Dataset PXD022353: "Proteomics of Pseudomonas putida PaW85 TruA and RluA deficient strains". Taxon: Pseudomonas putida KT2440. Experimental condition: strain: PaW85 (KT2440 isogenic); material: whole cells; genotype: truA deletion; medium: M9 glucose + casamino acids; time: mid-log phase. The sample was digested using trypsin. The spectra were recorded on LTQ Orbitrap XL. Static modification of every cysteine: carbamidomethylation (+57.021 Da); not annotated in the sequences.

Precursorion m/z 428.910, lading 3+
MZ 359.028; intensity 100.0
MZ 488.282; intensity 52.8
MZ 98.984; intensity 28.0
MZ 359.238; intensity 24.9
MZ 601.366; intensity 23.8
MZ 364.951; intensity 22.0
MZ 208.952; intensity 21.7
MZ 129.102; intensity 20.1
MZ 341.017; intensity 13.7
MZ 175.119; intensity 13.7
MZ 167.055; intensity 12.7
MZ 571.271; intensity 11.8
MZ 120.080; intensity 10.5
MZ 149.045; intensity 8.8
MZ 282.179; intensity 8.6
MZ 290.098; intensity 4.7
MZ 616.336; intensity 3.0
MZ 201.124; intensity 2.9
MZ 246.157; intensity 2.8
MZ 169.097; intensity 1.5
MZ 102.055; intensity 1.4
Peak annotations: imm E = 102.055; y1 = 175.119; y2 = 246.157; internal-LPA = 282.179; b3 = 290.098; y3 = 359.238; y4 = 488.282; b6 = 571.271; y5 = 601.366
Match: SSDLPALIELAR (almost certain)
Chemical formula: C56H97N15O19
Calculated mass: 1283.7085 Da
Intensity explained: 37%
Bond coverage: 7 of 11
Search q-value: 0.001
From protein: Arginine N-succinyltransferase (astA-I, Q88EI3)
Protein positions: 8-19
Protein's organism: Pseudomonas putida